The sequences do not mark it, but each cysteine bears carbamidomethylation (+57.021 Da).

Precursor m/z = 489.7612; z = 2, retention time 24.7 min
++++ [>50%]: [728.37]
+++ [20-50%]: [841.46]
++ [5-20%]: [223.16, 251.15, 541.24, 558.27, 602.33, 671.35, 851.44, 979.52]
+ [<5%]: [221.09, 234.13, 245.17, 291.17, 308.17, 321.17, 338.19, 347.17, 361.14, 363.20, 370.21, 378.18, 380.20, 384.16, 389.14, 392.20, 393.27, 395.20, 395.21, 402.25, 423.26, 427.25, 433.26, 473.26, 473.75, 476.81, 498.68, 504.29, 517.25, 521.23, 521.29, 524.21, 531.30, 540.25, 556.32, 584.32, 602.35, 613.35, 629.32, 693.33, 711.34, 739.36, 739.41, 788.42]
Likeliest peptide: HIGIYGYR
Confidence: 99%
Precursor error: -0.5 ppm; Matched intensity: 74%; Bonds covered: 6 of 7; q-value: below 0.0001; Protein match: 3-deoxy-manno-octulosonate cytidylyltransferase (CCNA_03029, A0A0H3CB80); Protein positions: 176-183; Species: Caulobacter vibrioides; Residues whose order the peaks leave open: Y7-R8
Peak assignments: y2 338.19 | y3 395.20 | y4 558.27 | y5 671.35 | y6 728.37 | y7 841.46 | b2 251.15 | b3 308.17 | b5 584.32 | b6 2+ 321.17 | y3-NH3 378.18 | y4-H2O 540.25 | y4-NH3 541.24 | y6-NH3 711.34 | a2 223.16 | a5 556.32 | YG internal 221.09 | YGY internal 384.16

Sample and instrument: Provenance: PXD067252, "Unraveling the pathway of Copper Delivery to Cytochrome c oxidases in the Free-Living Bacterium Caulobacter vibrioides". The biological material was derived from Caulobacter vibrioides NA1000. The sample: strain: NA1000; material: whole cells. Enzyme: trypsin. Data were collected on timsTOF Pro.